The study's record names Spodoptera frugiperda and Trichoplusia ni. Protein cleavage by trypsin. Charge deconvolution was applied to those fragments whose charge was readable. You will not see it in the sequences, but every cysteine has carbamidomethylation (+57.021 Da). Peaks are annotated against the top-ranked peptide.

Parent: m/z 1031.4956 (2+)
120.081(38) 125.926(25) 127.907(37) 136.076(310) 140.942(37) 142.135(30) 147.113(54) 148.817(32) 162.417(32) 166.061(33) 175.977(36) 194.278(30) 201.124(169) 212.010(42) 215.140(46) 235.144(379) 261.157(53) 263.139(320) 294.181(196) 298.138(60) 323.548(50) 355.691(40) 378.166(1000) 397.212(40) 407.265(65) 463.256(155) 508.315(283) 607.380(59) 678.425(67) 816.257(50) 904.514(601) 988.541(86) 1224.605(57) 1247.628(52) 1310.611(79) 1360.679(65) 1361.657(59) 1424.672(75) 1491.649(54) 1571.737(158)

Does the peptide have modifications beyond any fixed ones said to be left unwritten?
Yes. To be listed: oxidation on M10.

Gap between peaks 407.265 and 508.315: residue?
Taking the difference yields 101.050, in agreement with threonine (T), residue mass 101.048.

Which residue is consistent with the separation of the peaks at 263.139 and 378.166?
The gap is 115.027, which matches aspartate (D), residue mass 115.027.

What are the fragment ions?
147.113 [y1] | 294.181 [y2] | 407.265 [y3] | 508.315 [y4] | 607.380 [y5] | 678.425 [y6] | 904.514 [y8] | 1424.672 [y13] | 1571.737 [y14] | 263.139 [b2] | 378.166 [b3] | 1360.679 [y13-CH4SO] | 235.144 [a2] | 201.124 [internal VT] | 215.140 [internal TI] | 298.138 [internal PEA] | 120.081 [imm F] | 136.076 [imm Y]

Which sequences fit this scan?
YVDIFNSDGM[Oxidation]PEAVTIFK
Confidence: secure

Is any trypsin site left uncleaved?
Count: 0.

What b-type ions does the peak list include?
b2 and b3.

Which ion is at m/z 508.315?
Identity of m/z 508.315: y4 - the last 4 residues (TIFK), charge 1+.